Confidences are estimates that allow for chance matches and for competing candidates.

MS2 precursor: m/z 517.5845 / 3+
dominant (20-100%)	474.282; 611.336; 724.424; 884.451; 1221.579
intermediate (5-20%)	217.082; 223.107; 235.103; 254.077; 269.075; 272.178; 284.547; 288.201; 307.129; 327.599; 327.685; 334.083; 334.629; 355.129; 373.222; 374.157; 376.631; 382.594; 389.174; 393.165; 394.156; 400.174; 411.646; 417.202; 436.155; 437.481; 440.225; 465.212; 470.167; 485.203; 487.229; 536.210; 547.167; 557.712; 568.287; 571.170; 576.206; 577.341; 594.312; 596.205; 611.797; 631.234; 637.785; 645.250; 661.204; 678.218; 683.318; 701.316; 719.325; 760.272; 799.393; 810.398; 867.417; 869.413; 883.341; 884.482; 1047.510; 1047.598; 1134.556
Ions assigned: 288.201 y2; 474.282 y3; 611.336 y4; 724.424 y5; 884.451 y6; 1047.510 y7; 1134.556 y8; 1221.579 y9; 719.325 y11 2+; 417.202 b4; 594.312 y4-NH3; 867.417 y6-NH3; 217.082 int SE
Suggested sequence: ISESSYC[+57.0215]IHWIR
Confidence: very high, 99%
Competing matches: none close
Elemental formula: C69H103N19O20S | Error: -2.0 ppm | Share of listed intensity explained: 49% | Cleavages seen: 9 of 11 | Precursor neutral mass: 1549.732 Da | Residues whose order the peaks leave open: S2-E3, I11-R12

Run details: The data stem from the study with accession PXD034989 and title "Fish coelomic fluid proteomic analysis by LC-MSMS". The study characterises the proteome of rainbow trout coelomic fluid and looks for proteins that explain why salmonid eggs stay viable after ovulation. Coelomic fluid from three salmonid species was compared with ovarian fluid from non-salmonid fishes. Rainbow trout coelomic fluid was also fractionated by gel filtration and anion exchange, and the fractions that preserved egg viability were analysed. The peptides result from digestion with trypsin. Instrument of acquisition: timsTOF Pro.